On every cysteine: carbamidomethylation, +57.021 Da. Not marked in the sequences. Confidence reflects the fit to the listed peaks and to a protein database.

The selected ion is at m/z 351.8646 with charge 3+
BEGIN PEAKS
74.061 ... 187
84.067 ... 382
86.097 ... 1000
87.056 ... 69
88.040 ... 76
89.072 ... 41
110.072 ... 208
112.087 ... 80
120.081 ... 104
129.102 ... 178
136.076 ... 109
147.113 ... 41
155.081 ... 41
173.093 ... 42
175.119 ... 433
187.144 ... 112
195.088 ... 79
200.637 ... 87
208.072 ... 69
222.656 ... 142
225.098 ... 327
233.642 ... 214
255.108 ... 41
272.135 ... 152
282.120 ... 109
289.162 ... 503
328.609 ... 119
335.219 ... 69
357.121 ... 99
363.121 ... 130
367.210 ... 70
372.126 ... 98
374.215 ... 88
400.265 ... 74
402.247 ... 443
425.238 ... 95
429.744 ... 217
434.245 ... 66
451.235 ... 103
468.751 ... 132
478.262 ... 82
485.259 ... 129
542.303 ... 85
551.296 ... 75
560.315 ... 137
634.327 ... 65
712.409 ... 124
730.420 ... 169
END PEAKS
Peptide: VSHGLGTLNR
Confidence: high
Modified residues: none
Monoisotopic mass: 1052.5727 Da
Precursor mass error: -0.7 ppm
Share of listed intensity explained: 62%
Bonds covered: 7 of 9
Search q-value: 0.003
Interpreted peaks:
74.061	immonium T
86.097	immonium L/I
87.056	immonium N
110.072	immonium H
112.087	immonium R-NH3
175.119	y1
195.088	HG internal
225.098	SH internal
272.135	y2-NH3
282.120	SHG internal
289.162	y2
374.215	b8-H2O^2
402.247	y3
425.238	y8-H2O^2
434.245	y8^2
468.751	y9-H2O^2
542.303	y5-H2O
551.296	b6
560.315	y5
634.327	b7-H2O
712.409	y7-H2O
730.420	y7

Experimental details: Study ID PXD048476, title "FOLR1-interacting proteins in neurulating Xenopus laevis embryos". Species: Xenopus laevis. Cleaved with trypsin. Instrument for these spectra: Q Exactive.